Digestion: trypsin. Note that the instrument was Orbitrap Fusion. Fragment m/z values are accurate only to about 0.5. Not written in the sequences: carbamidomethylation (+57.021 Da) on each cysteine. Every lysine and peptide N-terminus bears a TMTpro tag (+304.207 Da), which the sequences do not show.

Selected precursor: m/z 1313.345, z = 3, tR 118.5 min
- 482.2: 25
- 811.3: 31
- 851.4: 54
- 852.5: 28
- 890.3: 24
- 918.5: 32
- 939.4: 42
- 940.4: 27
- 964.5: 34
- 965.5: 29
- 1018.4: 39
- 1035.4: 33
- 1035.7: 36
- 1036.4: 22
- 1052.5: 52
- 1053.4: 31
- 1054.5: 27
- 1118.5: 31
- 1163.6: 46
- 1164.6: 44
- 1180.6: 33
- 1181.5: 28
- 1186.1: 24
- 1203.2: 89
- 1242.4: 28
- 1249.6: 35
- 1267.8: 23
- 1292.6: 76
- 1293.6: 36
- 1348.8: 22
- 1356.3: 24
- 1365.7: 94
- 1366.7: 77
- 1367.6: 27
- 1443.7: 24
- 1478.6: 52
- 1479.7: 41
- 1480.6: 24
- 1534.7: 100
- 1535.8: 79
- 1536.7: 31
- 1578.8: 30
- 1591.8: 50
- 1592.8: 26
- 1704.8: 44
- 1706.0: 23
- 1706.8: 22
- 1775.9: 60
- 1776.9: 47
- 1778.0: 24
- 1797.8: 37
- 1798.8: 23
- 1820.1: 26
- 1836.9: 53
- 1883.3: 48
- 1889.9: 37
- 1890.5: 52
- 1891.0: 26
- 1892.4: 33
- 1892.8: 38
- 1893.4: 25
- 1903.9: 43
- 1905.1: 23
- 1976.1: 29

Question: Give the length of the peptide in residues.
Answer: Residue count: 34.

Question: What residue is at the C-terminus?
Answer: That is arginine (R).

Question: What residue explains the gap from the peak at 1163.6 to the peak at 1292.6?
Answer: The gap comes to 129.0. The residue that fits is glutamate (E), residue mass 129.0.

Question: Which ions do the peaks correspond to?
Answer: y4 = 482.2; y7 +EEA = 811.3; y8 +Q = 939.4; y9 +L = 1052.5; y10 +Q = 1180.6; y12 +GQ = 1365.7; y13 +L = 1478.6; y17²⁺ = 918.5; y19²⁺ +AQ = 1018.4; b5 = 851.4; b6 +L = 964.5; b8 +AQ = 1163.6; b9 +E = 1292.6; b11 +LE = 1534.7; b12 +G = 1591.8; b13 +L = 1704.8; b14 +A = 1775.9; b15 +Q = 1903.9; b31²⁺ = 1797.8; b5 13C = 852.5; y8 13C = 940.4; y9 13C = 1053.4; y10 13C = 1181.5; b9 13C = 1293.6; y12 13C = 1366.7; y13 13C = 1479.7; b11 13C = 1535.8; b12 13C = 1592.8; b13 13C = 1706.0; b14 13C = 1776.9

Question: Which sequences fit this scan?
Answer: TSTEQLAQELEGLAQAQGNSVLGQQLQEEAHGLR
Reliability: 0.99

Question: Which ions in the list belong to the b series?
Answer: b5, b6, b8, b9, b11, b12, b13, b14, b15 and b31.